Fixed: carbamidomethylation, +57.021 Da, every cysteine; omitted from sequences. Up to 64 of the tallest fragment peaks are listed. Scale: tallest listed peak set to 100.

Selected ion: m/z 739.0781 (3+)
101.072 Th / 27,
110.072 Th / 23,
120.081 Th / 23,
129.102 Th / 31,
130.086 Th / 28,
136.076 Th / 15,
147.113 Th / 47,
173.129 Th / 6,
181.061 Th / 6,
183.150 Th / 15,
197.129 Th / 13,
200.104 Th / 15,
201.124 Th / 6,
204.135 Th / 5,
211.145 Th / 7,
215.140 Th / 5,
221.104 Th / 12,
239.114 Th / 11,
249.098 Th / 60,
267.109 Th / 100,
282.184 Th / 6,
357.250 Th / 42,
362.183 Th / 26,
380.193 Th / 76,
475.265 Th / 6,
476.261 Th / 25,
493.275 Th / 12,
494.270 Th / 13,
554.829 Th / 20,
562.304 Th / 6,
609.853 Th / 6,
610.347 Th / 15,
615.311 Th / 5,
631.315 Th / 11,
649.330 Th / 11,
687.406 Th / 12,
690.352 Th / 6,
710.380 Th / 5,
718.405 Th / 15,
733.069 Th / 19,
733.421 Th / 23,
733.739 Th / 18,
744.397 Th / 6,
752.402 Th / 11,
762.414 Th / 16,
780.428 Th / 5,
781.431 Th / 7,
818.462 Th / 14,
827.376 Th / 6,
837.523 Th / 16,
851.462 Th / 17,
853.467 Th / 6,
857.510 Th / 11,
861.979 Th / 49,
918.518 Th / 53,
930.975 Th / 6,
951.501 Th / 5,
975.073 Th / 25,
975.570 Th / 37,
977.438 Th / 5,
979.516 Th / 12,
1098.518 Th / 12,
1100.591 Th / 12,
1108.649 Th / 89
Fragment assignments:
y1 +K: 147.113
y3 +PI: 357.250
y8: 837.523
y11 +PSS: 1108.649
y11++: 554.829
y14++ +AQQ: 718.405
y16++ +SL: 818.462
y17++ +S: 861.979
y18++ +L: 918.518
y19++ +I: 975.073
b2 +EH: 267.109
b3 +I: 380.193
b4 +L: 493.275
b7 +SSL: 780.428
b8 +A: 851.462
b9 +Q: 979.516
y1-H2O: 129.102
y1-NH3: 130.086
y12-H2O++: 609.853
y12-NH3++: 610.347
y17-NH3++: 853.467
b2-H2O: 249.098
b3-H2O: 362.183
b4-H2O: 475.265
b5-H2O: 562.304
b6-H2O: 649.330
b7-H2O: 762.414
a2: 239.114
prec-H2O+++: 733.069
internal LS-CO: 173.129
internal PI-CO: 183.150
internal VP: 197.129
internal AQ: 200.104
internal LS: 201.124
internal PI: 211.145
imm. Q: 101.072
imm. H: 110.072
y19++ 13C: 975.570
Proposed peptides:
  EHILSSLAQQPSSPGRAVPIK (prob. 99%)
Mods: none
Chemical formula: C97H163N29O30
Calculated monoisotopic mass: 2214.2121 Da
Protein match: Sodium-dependent phosphate transport protein 3 (SLC17A2, O00624)
Location: 247-267
Precursor neutral mass: 2214.212 Da
Order not shown by the fragments: E1-H2, S6-L7, P11-S13, P14-V18, P19-I20

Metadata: Taxon: Homo sapiens. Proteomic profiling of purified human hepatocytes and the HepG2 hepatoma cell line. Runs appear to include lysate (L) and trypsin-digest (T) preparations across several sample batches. Sample conditions: method: Q Exactive, LC-MS/MS. The peptides result from digestion with trypsin. Fragmented using HCD.